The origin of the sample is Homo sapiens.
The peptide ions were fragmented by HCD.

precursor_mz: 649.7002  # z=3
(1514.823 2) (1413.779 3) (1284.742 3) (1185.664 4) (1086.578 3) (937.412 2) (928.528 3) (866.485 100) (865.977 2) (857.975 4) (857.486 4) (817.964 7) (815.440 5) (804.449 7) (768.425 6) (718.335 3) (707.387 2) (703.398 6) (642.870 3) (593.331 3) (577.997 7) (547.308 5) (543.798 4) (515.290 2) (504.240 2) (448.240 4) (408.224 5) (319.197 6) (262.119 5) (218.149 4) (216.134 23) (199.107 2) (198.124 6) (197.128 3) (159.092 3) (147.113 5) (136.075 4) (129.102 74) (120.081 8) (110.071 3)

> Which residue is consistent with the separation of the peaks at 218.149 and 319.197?
The peaks are 101.048 apart, matching threonine (T) with residue mass 101.048.

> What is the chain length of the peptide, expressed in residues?
A total of 18 residues.

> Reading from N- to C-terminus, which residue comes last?
Residue: lysine (K).

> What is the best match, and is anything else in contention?
SKPVYRVAEITGVVETAK (99%)

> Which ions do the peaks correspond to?
129.10 y1-H2O | 136.08 immonium Y | 147.11 y1 | 197.13 int(PV) | 198.12 b2-H2O | 199.11 b2-NH3 | 216.13 b2 | 218.15 y2 | 319.20 y3 | 448.24 y4 | 547.31 y5 | 703.40 y7 | 768.43 y14^2 | 804.45 y8 | 817.96 y15^2 | 857.49 y16-H2O^2 | 857.98 y16-NH3^2 | 866.49 y16^2

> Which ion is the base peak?
For m/z 866.485, the assignment is y16^2: the last 16 residues (PVYRVAEITGVVETAK), charge 2+.

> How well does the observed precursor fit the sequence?
The calculated value is m/z 649.7018, and the resulting error is -2.5 ppm.

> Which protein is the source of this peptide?
RNA polymerase-associated protein RTF1 homolog (RTF1, Q92541), residues 396 to 413.

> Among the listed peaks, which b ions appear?
b2.